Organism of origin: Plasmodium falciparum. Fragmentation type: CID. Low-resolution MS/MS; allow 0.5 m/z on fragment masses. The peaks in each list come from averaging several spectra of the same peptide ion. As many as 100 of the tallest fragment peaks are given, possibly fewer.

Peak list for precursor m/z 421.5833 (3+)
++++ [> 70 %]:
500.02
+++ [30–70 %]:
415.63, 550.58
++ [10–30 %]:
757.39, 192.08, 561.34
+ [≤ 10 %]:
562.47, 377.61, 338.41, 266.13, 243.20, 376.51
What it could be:
  YTLKPVAETLK [90%]
Mods: none
Explained intensity: 93%
Cleavages seen: 4 of 10
Source protein: Phosphoglycerate kinase (PGK, P27362)
Residues: 75-85
Taxon: Plasmodium falciparum
Residues whose order the peaks leave open: L3-K4, P5-V6, A7-K11
Marked peaks: 415.63: precursor-18^3, 500.02: y9^2, 550.58: y10^2, 561.34: y5, 562.47: y5 iso1, 757.39: y7